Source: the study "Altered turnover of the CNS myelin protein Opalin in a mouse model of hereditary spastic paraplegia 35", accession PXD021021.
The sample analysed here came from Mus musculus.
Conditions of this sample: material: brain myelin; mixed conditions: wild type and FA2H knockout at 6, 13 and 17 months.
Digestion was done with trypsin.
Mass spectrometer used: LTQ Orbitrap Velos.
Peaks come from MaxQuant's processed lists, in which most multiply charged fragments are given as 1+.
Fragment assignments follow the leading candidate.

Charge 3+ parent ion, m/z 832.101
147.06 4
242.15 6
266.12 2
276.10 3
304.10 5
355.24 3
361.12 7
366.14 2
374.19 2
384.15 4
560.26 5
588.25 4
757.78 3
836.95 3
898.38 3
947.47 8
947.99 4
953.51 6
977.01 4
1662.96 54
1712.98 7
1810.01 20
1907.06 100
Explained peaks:
1810.01 → y11
1907.06 → y12 +P
304.10 → b2 +C[Propionamide]E
361.12 → b3 +G
588.25 → b6 +AGV
147.06 → a1
276.10 → a2
560.26 → a6
Top hit: C[Propionamide]EGAGVPPPAFEWYK[TMT6plex]GEK[TMT6plex]
Assignment confidence: 0.60
Alternative assignments: another sequence or form 0.40